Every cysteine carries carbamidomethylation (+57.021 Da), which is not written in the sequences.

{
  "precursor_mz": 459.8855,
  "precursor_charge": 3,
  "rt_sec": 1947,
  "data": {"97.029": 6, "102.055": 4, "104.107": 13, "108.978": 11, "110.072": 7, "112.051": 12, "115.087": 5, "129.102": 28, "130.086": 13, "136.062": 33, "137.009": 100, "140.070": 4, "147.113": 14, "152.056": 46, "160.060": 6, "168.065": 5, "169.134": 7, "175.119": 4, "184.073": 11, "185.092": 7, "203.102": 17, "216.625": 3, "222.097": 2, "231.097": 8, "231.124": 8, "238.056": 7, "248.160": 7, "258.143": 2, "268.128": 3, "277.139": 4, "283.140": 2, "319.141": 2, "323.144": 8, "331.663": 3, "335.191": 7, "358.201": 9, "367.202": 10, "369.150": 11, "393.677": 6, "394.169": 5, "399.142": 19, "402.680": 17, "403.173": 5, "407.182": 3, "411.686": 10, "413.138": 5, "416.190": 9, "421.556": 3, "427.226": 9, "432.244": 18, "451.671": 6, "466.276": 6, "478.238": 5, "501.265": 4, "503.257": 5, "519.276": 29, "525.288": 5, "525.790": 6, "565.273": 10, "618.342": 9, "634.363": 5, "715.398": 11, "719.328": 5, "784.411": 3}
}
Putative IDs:
- TEKHS(+79.97)PVSPSTK - high, 99%
Mods: phosphorylation on S5
Monoisotopic mass: 1376.6337 Da
Intensity explained: 35%
Cleavages seen: 8 of 11
Neutral mass: 1376.635 Da
Residues the ladder does not order: T1-E2, K3-S5
Fragment matches: 147.113 y1, 248.160 y2, 335.191 y3, 432.244 y4, 216.625 y4²⁺, 519.276 y5, 618.342 y6, 715.398 y7, 358.201 y7²⁺, 231.097 b2, 129.102 y1-H2O, 130.086 y1-NH3, 501.265 y5-H2O, 784.411 y8-H3PO4, 525.288 y10-H3PO4²⁺, 478.238 b4-H2O, 565.273 b5-H3PO4, 283.140 b5-H3PO4²⁺, 331.663 b6-H3PO4²⁺, 203.102 a2, 427.226 parent-H3PO4³⁺, 102.055 E immonium, 110.072 H immonium, 525.790 y10-H3PO4²⁺ iso1

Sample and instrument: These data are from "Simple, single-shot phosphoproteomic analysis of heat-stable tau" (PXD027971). Species listed for the study: Macaca mulatta and Rattus norvegicus. Sample conditions: material: dorsolateral prefrontal cortex; time: 19.5 years of age; age group: aged, low tau phosphorylation; extract: heat-stable fraction, TiO2 phosphopeptide enrichment. Peptides were produced with trypsin as the protease. Acquisition instrument: Q Exactive.